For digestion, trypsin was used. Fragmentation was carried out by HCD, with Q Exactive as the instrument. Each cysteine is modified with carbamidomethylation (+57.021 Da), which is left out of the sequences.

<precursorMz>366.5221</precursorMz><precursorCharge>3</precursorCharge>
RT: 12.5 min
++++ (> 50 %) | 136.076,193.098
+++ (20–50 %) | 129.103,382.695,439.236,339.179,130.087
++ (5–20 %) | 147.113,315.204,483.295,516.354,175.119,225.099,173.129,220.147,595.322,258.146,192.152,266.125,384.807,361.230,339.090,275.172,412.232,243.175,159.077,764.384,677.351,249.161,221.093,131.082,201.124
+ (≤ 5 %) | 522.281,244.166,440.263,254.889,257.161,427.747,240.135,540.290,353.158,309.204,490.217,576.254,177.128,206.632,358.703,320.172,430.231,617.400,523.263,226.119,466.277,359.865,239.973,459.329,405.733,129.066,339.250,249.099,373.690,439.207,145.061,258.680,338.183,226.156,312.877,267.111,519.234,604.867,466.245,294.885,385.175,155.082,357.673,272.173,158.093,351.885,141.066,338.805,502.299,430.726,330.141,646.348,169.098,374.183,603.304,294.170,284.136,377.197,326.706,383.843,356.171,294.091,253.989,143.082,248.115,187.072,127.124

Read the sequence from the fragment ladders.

At charge 3+, a precursor m/z of 366.5221 gives a neutral mass of 1096.544 Da.

y series | from C-terminus | start H2O + H+ (19.018):
y1 147.113: +128.095 = K
y2 275.172: +128.059 = Q
y3 412.232: +137.060 = H
y4 540.290: +128.058 = Q
y5 677.351: +137.061 = H
y6 764.384: +87.033 = S
Last y -> MH+ (whole peptide): 333.17 = unidentified residues

These singly charged ions give only part of the sequence: <gap 333.17>SHQHQK.

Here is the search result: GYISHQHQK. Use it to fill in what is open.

333.17: GYI, 333.169 by calculation
Total: 1096.541 Da calculated, 1096.544 Da from the precursor.

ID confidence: almost certain, 99%
Fragment matches:
* 129.10 = y1-H2O
* 130.09 = y1-NH3
* 136.08 = Y immonium
* 147.11 = y1
* 173.13 = int(IS-CO)
* 193.10 = a2
* 201.12 = int(IS)
* 221.09 = b2
* 225.10 = int(SH)
* 257.16 = y2-H2O
* 258.15 = y2-NH3
* 266.13 = int(HQ)
* 275.17 = y2
* 320.17 = int(ISH-H2O)
* 338.18 = int(ISH)
* 339.18 = y5++
* 353.16 = int(SHQ)
* 373.69 = y6-H2O++
* 374.18 = y6-NH3++
* 382.70 = y6++
* 412.23 = y3
* 430.23 = y7-H2O++
* 430.73 = y7-NH3++
* 439.24 = y7++
* 466.25 = int(ISHQ)
* 490.22 = int(SHQH)
* 522.28 = y4-H2O
* 523.26 = y4-NH3
* 540.29 = y4
* 677.35 = y5
* 764.38 = y6